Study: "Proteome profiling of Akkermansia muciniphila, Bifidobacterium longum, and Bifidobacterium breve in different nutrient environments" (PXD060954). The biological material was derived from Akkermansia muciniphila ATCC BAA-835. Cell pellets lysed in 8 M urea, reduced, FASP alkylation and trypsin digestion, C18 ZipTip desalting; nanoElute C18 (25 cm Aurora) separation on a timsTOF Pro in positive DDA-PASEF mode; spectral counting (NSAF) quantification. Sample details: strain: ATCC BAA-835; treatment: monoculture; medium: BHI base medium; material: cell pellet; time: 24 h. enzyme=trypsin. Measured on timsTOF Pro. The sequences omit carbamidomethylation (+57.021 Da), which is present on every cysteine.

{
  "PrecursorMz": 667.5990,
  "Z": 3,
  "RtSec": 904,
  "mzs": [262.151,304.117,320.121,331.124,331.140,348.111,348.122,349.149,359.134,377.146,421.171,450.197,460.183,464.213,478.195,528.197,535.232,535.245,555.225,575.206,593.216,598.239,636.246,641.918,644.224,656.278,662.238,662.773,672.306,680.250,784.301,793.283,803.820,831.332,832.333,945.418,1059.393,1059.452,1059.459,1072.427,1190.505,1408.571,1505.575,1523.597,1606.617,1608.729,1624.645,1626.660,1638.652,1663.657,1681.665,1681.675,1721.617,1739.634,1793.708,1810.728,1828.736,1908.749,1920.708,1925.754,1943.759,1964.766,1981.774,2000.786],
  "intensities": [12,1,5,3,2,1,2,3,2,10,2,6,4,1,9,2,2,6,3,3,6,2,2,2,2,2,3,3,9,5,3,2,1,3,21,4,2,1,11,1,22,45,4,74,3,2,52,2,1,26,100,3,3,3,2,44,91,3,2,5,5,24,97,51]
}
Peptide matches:
* GDFGTDSMMNICHASDSR 99%
Monoisotopic mass: 1999.7822 Da
Cleavages seen: 15 of 17
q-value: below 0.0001
Source protein: nucleoside-diphosphate kinase (Amuc_1580, B2ULL3)
Protein positions: 113-130
Taxon: Akkermansia muciniphila
Order not shown by the fragments: S15-D16, S17-R18
Labelled peaks:
- 262.151: y2
- 320.121: b3
- 349.149: a4
- 359.134: b4-H2O
- 377.146: b4
- 421.171: internal DFGT
- 450.197: a5
- 460.183: b5-H2O
- 464.213: y4
- 478.195: b5
- 535.245: y5
- 575.206: b6-H2O
- 593.216: b6
- 662.238: b7-H2O
- 672.306: y6
- 680.250: b7
- 793.283: b8-H2O
- 803.820: b15-H2O++
- 832.333: y7
- 945.418: y8
- 1059.459: y9
- 1190.505: y10
- 1408.571: y12
- 1505.575: y13-H2O
- 1523.597: y13
- 1606.617: b15-H2O
- 1663.657: y15-H2O
- 1681.675: y15
- 1721.617: b16-H2O
- 1739.634: b16
- 1810.728: y16-H2O
- 1828.736: y16
- 1925.754: y17-H2O
- 1943.759: y17
- 2000.786: prec